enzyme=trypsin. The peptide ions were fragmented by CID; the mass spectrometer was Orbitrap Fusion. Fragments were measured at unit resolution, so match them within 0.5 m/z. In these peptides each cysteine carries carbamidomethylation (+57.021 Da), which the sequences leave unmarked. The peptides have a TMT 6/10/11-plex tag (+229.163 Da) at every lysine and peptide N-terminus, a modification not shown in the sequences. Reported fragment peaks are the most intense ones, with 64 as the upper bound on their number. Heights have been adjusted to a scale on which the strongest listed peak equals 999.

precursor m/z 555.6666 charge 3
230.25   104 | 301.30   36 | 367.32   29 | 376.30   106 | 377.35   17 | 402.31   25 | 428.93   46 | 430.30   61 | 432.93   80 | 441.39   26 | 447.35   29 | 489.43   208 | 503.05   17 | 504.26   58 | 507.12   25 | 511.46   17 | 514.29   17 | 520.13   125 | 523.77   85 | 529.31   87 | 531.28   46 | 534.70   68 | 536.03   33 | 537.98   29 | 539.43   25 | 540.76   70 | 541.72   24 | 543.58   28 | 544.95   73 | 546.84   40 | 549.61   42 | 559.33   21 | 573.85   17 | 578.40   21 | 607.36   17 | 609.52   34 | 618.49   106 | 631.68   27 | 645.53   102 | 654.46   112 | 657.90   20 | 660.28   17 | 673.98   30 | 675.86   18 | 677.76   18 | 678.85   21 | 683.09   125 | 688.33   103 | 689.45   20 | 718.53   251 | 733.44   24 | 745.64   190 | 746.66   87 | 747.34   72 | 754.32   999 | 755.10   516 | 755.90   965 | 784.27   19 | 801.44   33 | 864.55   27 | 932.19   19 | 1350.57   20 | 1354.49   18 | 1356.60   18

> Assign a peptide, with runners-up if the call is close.
AEEEIMKK
Estimated confidence: secure
Next best: none in contention

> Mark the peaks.
b(1) 301.30
y(2)(2+) 367.32
y(1) 376.30
y(1) M+1 377.35
a(2) 402.31
b(2) 430.30
y(3)(2+) 432.93
y(4)(2+) 489.43
a(3) 531.28
y(5)-H2O(2+) 544.95
b(3) 559.33
y(6)-H2O(2+) 609.52
y(6)(2+) 618.49
b(7)(2+) 645.53
y(7)-H2O(2+) 673.98
y(7)(2+) 683.09
b(4) 688.33
b(4) M+1 689.45
y(2) 733.44
b(5) 801.44
y(3) 864.55

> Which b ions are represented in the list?
b1, b2, b3, b4, b5 and b7.

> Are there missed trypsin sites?
No cut occurred after K7, so the count is 1.